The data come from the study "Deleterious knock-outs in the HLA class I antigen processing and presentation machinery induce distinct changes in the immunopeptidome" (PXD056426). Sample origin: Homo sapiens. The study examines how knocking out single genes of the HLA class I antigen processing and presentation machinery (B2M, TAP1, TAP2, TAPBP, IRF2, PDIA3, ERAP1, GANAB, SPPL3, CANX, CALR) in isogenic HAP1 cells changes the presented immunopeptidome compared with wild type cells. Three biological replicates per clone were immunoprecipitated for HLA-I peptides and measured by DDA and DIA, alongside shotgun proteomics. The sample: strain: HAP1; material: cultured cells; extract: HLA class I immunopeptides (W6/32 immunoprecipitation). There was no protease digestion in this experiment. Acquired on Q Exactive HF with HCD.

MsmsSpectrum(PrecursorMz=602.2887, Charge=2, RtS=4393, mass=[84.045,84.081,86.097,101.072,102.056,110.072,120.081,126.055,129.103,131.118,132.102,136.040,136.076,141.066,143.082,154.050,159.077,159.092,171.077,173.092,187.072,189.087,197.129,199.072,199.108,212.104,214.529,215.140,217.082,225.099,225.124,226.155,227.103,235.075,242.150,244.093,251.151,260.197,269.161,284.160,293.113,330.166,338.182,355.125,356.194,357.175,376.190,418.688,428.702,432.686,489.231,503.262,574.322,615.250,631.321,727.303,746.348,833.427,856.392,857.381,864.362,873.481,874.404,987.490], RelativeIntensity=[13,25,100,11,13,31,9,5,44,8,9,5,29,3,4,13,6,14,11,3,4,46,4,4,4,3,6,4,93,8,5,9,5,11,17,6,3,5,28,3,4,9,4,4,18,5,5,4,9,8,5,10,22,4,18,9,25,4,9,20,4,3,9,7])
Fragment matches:
y1: 132.10
y2: 269.16
y3: 356.19
y4: 503.26
y6: 631.32
y7: 746.35
y8: 874.40
y9: 987.49
b2: 217.08
b3: 330.17
y2-H2O: 251.15
y3-H2O: 338.18
y8-H2O: 856.39
y8-NH3: 857.38
y8-H2O²⁺: 428.70
b2-H2O: 199.07
a2: 189.09
int. SH: 225.10
int. IQ: 242.15
int. QD: 244.09
int. IQD: 357.18
imm E-H2O: 84.05
imm L/I: 86.10
imm Q: 101.07
imm E: 102.06
imm H: 110.07
imm F: 120.08
Ranked matches:
1. SEIQDGAFSHL (confidence 99%)
Mods: none
Chemical formula: C52H78N14O19
Mass error: +5.0 ppm
Share of listed intensity explained: 63%
Backbone bonds with an ion: 8 of 10
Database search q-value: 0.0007
Taxon: Homo sapiens